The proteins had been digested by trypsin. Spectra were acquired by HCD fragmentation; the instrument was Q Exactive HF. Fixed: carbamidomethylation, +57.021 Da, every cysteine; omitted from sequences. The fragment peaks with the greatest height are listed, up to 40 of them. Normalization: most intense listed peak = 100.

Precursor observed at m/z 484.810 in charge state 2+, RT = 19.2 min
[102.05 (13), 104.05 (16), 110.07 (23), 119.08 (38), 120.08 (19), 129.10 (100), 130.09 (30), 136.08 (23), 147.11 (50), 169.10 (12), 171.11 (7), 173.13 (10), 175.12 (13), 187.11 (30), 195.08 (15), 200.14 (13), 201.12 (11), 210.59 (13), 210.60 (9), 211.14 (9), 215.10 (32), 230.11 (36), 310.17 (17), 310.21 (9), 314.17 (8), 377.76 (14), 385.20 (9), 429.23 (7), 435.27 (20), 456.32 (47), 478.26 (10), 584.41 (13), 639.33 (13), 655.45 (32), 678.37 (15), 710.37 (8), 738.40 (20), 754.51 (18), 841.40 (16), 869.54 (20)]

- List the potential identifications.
  1. VDVAKPLVK (very strong, 99%)

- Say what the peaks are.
  y(1) = 147.11, y(4) = 456.32, y(5) = 584.41, y(6) = 655.45, y(7) = 754.51, y(7)(2+) = 377.76, y(8) = 869.54, y(8)(2+) = 435.27, b(2) = 215.10, b(3) = 314.17, b(4) = 385.20, y(1)-18 = 129.10, y(1)-17 = 130.09, a(2) = 187.11, int(PLV) = 310.21

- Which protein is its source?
  Eukaryotic translation initiation factor 4 gamma 2 (LOC116289948, A0A6P8HAW6, Actinia tenebrosa), residues 339 to 347 (other genes whose proteins hold it: 1).